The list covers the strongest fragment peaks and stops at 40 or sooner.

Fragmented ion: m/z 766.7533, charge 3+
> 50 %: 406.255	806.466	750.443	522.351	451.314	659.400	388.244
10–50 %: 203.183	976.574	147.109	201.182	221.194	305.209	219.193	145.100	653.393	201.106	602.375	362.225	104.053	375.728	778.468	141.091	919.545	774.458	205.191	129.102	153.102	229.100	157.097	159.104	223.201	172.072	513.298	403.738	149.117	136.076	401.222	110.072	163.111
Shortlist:
#1 [iTRAQ8plex]-TPVGFIGVGNMGNPMAK[iTRAQ8plex] (secure, 99%)
Modifications: an iTRAQ 8-plex tag on the N-terminus and an iTRAQ 8-plex tag on K17 | Formula: C88[13C]14H168N26[15N]2O27S2 | Calculated monoisotopic mass: 2297.2486 Da | Intensity explained: 60% | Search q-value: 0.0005 | Organism: Capra hircus
Peak annotations: b1 at 406.255 | b5 at 806.466 | y4 at 750.443 | y2 at 522.351 | y1 at 451.314 | b4 at 659.400 | b7 at 976.574 | whole tag at 305.209 | y3 at 653.393 | int(PM-CO) at 201.106 | b3 at 602.375 | immonium M at 104.053 | y4 2+ at 375.728 | a5 at 778.468 | b6 at 919.545 | int(VG-CO) at 129.102 | int(PM) at 229.100 | int(VG) at 157.097 | int(GN) at 172.072

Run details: Organism(s): Capra hircus. Proteins were subjected to digestion with trypsin. Mass spectrometer used: Q Exactive HF.